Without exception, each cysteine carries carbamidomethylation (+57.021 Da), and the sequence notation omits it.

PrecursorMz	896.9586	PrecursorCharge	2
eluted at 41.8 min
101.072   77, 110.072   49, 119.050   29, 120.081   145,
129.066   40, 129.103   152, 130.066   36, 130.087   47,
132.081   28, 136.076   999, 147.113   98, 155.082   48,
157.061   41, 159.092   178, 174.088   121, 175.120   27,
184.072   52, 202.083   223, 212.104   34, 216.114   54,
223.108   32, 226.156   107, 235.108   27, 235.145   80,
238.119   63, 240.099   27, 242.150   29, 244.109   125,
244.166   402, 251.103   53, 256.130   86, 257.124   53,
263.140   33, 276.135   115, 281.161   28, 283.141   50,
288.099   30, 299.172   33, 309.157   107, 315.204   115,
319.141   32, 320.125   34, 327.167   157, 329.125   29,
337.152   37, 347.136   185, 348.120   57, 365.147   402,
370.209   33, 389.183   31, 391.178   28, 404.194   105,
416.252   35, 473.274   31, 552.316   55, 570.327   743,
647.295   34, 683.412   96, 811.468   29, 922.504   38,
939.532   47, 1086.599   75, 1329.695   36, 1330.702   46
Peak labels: 147.113: y1 | 244.166: y2 | 315.204: y3 | 416.252: y4 | 473.274: y5 | 570.327: y6 | 683.412: y7 | 811.468: y8 | 939.532: y9 | 129.103: y1-18 | 130.087: y1-17 | 226.156: y2-18 | 552.316: y6-18 | 922.504: y9-17 | 155.082: internal-PG | 216.114: internal-GW-28 | 238.119: internal-PGT-18 | 242.150: internal-QI | 244.109: internal-GW | 256.130: internal-PGT | 257.124: internal-QQ | 327.167: internal-PGTA | 370.209: internal-QQI | 101.072: Imm-Q | 136.076: Imm-Y | 159.092: Imm-W
Peptide call: YNAVGWYQQIPGTAPK
Assignment confidence: confident, 98%
Modified residues: none | Chemical formula: C84H121N21O23 | Monoisotopic mass: 1791.8944 Da | Precursor mass error: +4.6 ppm | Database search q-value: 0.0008 | Source protein: Immmunoglobulin lambda light chain variable region (IGL, A0A0A1E406) | Measured neutral mass: 1791.903 Da | Residues whose order the peaks leave open: Y1-Y7

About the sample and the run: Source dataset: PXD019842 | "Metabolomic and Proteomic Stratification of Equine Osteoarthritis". Sample source (organism): Equus caballus. The sample: material: synovial fluid; extract: native (no depletion). Peptides were generated by digestion with trypsin. For these measurements the instrument was Q Exactive.